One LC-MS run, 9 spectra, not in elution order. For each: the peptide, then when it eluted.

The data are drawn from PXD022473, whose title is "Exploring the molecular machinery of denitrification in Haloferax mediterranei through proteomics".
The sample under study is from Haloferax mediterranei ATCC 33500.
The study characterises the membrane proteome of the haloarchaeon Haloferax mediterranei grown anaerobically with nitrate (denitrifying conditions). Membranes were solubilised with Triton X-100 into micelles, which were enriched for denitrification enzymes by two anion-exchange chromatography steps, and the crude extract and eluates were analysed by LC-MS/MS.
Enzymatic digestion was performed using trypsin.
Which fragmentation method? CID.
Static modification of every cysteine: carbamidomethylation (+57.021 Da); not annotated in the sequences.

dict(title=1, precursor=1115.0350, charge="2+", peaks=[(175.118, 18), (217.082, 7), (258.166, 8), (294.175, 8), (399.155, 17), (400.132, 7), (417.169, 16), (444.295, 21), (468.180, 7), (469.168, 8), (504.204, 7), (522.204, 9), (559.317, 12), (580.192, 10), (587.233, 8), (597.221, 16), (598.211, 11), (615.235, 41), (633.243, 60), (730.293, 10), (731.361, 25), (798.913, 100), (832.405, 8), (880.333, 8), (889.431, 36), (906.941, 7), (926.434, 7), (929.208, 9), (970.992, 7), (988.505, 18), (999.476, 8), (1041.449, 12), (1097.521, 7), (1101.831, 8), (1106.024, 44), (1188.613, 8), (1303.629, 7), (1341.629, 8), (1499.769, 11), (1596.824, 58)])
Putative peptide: SGSGQSEPPVDSIVGTGDDGIVR
Confidence in the match: 99%
Interpreted peaks: 175.118 y1 | 217.082 SE internal | 399.155 b5-H2O | 417.169 b5 | 444.295 y4 | 504.204 b6 | 559.317 y5 | 615.235 b7-H2O | 633.243 b7 | 730.293 b8 | 731.361 y7 | 798.913 y16++ | 832.405 y8 | 889.431 y9 | 906.941 y18++ | 926.434 b10 | 970.992 y19++ | 988.505 y10 | 999.476 y20++ | 1041.449 b11 | 1106.024 prec-H2O++ | 1188.613 y12 | 1303.629 y13 | 1499.769 y15 | 1596.824 y16
tR = 66.2 min

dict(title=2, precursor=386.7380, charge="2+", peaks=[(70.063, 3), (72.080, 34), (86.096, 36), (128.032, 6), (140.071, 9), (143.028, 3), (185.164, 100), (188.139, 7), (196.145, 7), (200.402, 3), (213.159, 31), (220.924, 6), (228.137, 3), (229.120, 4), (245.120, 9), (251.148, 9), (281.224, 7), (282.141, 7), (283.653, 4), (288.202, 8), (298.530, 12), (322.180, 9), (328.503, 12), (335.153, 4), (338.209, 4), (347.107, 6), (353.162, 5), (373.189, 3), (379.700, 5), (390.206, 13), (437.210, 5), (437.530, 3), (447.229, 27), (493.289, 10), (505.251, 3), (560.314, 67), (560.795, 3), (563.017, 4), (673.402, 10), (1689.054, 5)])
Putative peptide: VLIGQSR
Confidence in the match: 95%
Interpreted peaks: 72.080 Imm-V | 86.096 Imm-L/I | 185.164 a2 | 213.159 b2 | 245.120 y2-NH3 | 373.189 y3-NH3 | 390.206 y3 | 447.229 y4 | 560.314 y5 | 673.402 y6
tR = 23.6 min

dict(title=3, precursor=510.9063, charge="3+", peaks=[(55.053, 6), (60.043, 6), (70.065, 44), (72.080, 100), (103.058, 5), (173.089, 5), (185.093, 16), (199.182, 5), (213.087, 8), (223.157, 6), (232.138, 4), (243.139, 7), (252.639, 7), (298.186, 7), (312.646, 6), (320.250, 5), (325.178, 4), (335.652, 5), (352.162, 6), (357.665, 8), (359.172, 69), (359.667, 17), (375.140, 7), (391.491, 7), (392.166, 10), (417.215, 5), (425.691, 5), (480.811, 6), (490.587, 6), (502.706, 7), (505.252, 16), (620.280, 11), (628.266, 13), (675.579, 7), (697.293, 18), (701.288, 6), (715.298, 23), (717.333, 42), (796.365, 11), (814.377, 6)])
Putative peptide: HIDFDSVPDLCGR
Confidence in the match: 99%
Interpreted peaks: 60.043 Imm-S | 70.065 Imm-P | 72.080 Imm-V | 185.093 PD-CO internal | 213.087 PD internal | 223.157 a2 | 232.138 y2 | 359.172 y6++ | 375.140 y3-NH3 | 392.166 y3 | 505.252 y4 | 620.280 y5 | 628.266 b5 | 697.293 b6-H2O | 715.298 b6 | 717.333 y6 | 796.365 b7-H2O | 814.377 b7
tR = 63.2 min

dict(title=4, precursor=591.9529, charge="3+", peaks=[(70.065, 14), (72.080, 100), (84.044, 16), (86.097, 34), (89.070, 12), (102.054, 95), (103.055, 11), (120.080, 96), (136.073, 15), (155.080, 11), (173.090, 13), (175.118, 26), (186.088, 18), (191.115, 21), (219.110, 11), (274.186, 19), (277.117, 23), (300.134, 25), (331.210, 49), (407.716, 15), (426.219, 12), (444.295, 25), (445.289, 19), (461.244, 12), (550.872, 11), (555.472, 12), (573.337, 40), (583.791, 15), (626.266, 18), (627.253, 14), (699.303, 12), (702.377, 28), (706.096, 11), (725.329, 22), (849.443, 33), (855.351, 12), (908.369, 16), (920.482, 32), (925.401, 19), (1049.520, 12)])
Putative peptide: ANNPDNVEAFEELGVR
Confidence in the match: 99%
Interpreted peaks: 70.065 Imm-P | 72.080 Imm-V | 84.044 Imm-E-H2O | 86.097 Imm-L/I | 102.054 Imm-E | 120.080 Imm-F | 175.118 y1 | 186.088 b2 | 274.186 y2 | 277.117 FE internal | 300.134 b3 | 331.210 y3 | 444.295 y4 | 573.337 y5 | 702.377 y6 | 725.329 b7 | 849.443 y7 | 908.369 b9-NH3 | 920.482 y8 | 925.401 b9 | 1049.520 y9
tR = 69.3 min

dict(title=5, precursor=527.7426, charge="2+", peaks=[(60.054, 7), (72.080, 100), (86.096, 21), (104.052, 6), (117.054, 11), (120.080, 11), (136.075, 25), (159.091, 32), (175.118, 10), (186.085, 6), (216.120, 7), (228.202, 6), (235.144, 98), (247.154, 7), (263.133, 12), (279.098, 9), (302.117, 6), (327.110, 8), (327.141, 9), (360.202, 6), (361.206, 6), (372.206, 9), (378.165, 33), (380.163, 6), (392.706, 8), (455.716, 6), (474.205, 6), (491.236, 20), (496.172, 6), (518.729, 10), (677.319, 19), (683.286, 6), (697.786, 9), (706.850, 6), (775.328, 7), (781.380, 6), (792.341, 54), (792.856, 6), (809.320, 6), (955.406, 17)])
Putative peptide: VYDWMNAR
Confidence in the match: 99%
Interpreted peaks: 72.080 Imm-V | 104.052 Imm-M | 136.075 Imm-Y | 159.091 Imm-W | 175.118 y1 | 186.085 NA internal | 235.144 a2 | 279.098 YD internal | 360.202 y3 | 378.165 b3 | 474.205 y4-NH3 | 491.236 y4 | 518.729 prec-H2O++ | 677.319 y5 | 775.328 y6-NH3 | 792.341 y6 | 809.320 b6 | 955.406 y7
tR = 50.8 min

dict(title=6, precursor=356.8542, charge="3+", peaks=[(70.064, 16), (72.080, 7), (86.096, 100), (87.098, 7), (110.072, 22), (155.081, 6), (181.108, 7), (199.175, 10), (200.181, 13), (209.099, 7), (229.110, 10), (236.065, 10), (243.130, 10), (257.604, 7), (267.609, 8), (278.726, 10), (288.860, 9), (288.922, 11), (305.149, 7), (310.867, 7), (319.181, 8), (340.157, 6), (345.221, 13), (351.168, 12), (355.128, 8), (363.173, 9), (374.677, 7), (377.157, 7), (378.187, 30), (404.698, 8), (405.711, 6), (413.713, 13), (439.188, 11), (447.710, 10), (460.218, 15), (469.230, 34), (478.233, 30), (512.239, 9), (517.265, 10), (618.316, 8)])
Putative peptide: LEAHTGDGIR
Confidence in the match: 99%
Interpreted peaks: 86.096 Imm-L/I | 87.098 Imm-L/I isotope | 110.072 Imm-H | 209.099 AH internal | 243.130 b2 | 305.149 b6++ | 345.221 y3 | 351.168 prec-NH3+++ | 378.187 y7++ | 404.698 y8-H2O++ | 413.713 y8++ | 439.188 EAHT internal | 447.710 b9++ | 469.230 y9-H2O++ | 478.233 y9++ | 517.265 y5 | 618.316 y6
tR = 15.6 min

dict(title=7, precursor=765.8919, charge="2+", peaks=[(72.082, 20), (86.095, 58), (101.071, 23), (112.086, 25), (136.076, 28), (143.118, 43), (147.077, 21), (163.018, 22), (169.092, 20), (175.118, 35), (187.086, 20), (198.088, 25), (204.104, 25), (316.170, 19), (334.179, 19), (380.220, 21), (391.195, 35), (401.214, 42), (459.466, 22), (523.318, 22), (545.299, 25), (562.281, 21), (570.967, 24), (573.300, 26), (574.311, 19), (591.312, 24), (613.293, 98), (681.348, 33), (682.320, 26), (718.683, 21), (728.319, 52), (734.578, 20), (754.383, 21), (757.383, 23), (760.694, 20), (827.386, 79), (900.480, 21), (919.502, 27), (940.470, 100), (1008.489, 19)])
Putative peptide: GLYGSIIVDPDPER
Confidence in the match: 99%
Interpreted peaks: 72.082 Imm-V | 86.095 Imm-L/I | 112.086 Imm-R-NH3 | 136.076 Imm-Y | 143.118 a2 | 175.118 y1 | 334.179 b3 | 391.195 b4 | 401.214 y3 | 562.281 y10-NH3++ | 573.300 b6-H2O | 591.312 b6 | 613.293 y5 | 728.319 y6 | 757.383 prec-NH3++ | 827.386 y7 | 900.480 b9-H2O | 940.470 y8
tR = 70.0 min

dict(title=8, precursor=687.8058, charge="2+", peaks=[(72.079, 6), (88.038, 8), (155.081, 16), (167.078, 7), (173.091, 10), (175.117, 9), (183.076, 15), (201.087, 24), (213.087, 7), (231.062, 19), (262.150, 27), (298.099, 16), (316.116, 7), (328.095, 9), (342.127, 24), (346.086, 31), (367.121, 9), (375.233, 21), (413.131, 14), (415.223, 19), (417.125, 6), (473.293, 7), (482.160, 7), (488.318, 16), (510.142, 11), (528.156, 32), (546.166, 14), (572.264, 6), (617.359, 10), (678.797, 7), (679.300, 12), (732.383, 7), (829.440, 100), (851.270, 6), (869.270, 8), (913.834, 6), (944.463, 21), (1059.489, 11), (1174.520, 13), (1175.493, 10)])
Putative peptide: EADDDPDELLSR
Confidence in the match: 99%
Interpreted peaks: 88.038 Imm-D | 173.091 a2 | 175.117 y1 | 183.076 b2-H2O | 201.087 b2 | 213.087 DP internal | 231.062 DD internal | 262.150 y2 | 298.099 b3-H2O | 316.116 b3 | 342.127 PDE internal | 346.086 DDD internal | 375.233 y3 | 413.131 b4-H2O | 415.223 y7++ | 417.125 ADDD internal | 488.318 y4 | 528.156 b5-H2O | 546.166 b5 | 617.359 y5 | 678.797 prec-H2O++ | 732.383 y6 | 829.440 y7 | 869.270 b8-H2O | 944.463 y8 | 1059.489 y9 | 1174.520 y10
tR = 48.0 min

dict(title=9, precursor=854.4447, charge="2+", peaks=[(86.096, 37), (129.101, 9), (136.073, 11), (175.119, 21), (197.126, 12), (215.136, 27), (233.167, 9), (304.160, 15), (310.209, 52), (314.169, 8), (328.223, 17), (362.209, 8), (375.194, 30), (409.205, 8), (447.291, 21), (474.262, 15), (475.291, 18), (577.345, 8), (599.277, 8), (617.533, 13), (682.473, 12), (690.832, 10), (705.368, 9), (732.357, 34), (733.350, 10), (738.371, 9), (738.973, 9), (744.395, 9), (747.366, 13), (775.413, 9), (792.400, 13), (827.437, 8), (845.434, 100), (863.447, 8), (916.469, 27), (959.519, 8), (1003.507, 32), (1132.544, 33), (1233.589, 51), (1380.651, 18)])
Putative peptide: LTLFTESAIEEVAER
Confidence in the match: 99%
Interpreted peaks: 86.096 Imm-L/I | 175.119 y1 | 197.126 b2-H2O | 215.136 b2 | 304.160 y2 | 310.209 b3-H2O | 314.169 AIE internal | 328.223 b3 | 375.194 y3 | 447.291 a4 | 474.262 y4 | 475.291 b4 | 690.832 y12++ | 705.368 b6 | 732.357 y6 | 738.371 y13-H2O++ | 747.366 y13++ | 792.400 b7 | 827.437 y7-H2O | 845.434 y7 | 863.447 b8 | 916.469 y8 | 1003.507 y9 | 1132.544 y10 | 1233.589 y11 | 1380.651 y12
tR = 89.2 min